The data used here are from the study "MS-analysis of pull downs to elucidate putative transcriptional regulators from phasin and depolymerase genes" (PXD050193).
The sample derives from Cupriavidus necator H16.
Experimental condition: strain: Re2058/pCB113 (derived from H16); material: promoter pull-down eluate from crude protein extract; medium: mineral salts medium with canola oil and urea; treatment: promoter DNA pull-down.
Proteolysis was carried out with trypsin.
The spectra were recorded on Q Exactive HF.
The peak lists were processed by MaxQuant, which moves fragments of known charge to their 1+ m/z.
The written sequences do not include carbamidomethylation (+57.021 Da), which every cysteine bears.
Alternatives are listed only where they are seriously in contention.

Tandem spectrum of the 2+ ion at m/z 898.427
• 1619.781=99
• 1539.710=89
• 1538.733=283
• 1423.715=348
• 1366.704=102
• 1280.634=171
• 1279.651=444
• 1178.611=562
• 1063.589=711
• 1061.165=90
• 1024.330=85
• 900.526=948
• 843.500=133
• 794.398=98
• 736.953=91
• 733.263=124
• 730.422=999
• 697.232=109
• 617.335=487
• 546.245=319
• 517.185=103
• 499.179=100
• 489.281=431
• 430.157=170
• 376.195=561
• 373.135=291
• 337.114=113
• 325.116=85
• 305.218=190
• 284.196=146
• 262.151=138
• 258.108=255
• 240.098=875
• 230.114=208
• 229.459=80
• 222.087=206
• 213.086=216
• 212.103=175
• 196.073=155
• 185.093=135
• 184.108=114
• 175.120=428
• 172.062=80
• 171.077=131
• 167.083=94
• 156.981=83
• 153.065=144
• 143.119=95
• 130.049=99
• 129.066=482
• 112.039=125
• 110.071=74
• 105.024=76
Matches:
* [Acetyl]-NTDGSTDYGILQINSR	85%
* something else	15%
PTMs: acetylation on the N-terminus
Elemental formula: C74H118N22O30
Bonds covered: 14 of 15
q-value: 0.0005
Protein match: Lysozyme C (LYZ, P00698)
Location: 64-79
Organism: Gallus gallus
Neutral mass: 1794.839 Da
Residues whose order the peaks leave open: N1-T2
Peaks accounted for:
* 730.422 = y6
* 900.526 = y8
* 240.098 = b2-H2O
* 1063.589 = y9
* 1178.611 = y10
* 376.195 = y3
* 617.335 = y5
* 129.066 = a1
* 1279.651 = y11
* 489.281 = y4
* 175.120 = y1
* 1423.715 = y13
* 373.135 = b3
* 1538.733 = y14
* 258.108 = b2
* 230.114 = a2
* 430.157 = b4
* 284.196 = int. GIL
* 262.151 = y2
* 843.500 = y7
* 733.263 = b7
* 517.185 = b5
* 1366.704 = y12
* 499.179 = b5-H2O